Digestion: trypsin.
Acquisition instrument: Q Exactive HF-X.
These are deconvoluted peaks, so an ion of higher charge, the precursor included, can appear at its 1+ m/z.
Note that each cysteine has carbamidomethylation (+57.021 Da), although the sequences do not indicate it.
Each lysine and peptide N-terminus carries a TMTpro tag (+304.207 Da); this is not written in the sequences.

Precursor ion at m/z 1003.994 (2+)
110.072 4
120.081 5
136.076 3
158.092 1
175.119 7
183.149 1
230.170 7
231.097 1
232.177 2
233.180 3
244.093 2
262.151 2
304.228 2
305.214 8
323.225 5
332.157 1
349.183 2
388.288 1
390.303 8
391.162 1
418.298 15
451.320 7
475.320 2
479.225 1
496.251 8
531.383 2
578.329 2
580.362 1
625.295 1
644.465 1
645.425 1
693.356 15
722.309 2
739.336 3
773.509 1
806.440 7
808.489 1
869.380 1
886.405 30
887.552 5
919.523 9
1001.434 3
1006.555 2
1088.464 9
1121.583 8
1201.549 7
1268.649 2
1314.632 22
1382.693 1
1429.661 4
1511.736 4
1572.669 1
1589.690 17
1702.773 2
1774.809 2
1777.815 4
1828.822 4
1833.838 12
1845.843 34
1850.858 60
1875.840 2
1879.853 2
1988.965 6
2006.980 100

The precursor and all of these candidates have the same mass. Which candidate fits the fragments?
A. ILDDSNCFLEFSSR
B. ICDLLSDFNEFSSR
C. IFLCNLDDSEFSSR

B. How many b and y ions match? 10 for A, 23 for B and 9 for C.

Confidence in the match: near certain
Ions assigned:
175.119 y1
262.151 y2
349.183 y3
496.251 y4
625.295 y5
739.336 y6
886.405 y7
1001.434 y8
1088.464 y9
1201.549 y10
1314.632 y11
1429.661 y12
1589.690 y13
418.298 b1
578.329 b2
693.356 b3
806.440 b4
919.523 b5
1006.555 b6
1121.583 b7
1268.649 b8
1382.693 b9
1511.736 b10
158.092 y1-NH3
332.157 y3-NH3
479.225 y4-NH3
722.309 y6-NH3
869.380 y7-NH3
1572.669 y13-NH3
390.303 a1
2006.980 prec
244.093 NE internal
391.162 FNE internal
120.081 imm. F
305.214 intact tag